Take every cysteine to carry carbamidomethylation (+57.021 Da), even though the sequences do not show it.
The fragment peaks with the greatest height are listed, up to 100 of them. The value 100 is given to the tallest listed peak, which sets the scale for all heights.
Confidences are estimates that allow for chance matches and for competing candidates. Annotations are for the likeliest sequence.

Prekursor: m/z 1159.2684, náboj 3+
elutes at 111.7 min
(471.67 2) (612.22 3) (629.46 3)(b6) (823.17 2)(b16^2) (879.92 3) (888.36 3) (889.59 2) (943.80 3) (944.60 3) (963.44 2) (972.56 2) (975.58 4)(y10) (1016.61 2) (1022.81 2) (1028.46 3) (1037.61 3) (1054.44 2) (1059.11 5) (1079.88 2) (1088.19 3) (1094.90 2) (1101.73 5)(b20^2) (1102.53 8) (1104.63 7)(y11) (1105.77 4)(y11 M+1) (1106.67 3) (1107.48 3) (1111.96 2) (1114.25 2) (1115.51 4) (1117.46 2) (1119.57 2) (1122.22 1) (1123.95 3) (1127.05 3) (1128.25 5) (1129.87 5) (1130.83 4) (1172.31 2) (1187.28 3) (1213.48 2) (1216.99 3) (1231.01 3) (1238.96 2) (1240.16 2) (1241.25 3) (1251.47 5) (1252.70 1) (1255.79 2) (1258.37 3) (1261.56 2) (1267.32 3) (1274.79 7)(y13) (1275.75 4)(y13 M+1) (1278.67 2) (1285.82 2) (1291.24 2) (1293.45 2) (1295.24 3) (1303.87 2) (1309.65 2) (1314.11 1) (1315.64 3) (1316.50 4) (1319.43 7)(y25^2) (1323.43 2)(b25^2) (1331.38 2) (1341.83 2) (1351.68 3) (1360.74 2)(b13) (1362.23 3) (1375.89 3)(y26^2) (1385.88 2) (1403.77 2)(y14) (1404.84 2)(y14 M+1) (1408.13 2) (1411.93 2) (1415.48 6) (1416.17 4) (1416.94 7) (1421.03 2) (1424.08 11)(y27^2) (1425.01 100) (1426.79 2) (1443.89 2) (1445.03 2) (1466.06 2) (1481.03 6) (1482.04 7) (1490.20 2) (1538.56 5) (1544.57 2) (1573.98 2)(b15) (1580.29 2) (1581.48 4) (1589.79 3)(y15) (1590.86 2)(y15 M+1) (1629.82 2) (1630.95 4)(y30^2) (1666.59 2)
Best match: SAGWNIPIGTLLHRGAIEWEGIESGSVEQAVAK (prob. 50%); SAGWNIPIGTLIHRGAIEWEGIESGSVEQAVAK (prob. 50%)
The sequence fits with Ile and with Leu.

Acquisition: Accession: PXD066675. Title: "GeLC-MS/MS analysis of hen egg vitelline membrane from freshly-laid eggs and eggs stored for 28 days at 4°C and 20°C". Biological source: Gallus gallus. The study asks how the proteome of the hen egg vitelline membrane changes during 28 days of egg storage at 4 °C and at 20 °C. Membranes from freshly laid eggs and from stored eggs were pooled (six pools of four eggs per condition) and analysed by label-free GeLC-MS/MS in technical triplicate. Experimental condition: strain: Lohmann Tradition laying hens; material: egg vitelline membrane; time: 28 days storage; treatment: storage at 4 °C. Enzyme used for proteolysis: trypsin. Note that the instrument was LTQ Orbitrap Velos. Expect fragment mass errors of up to 0.5 m/z.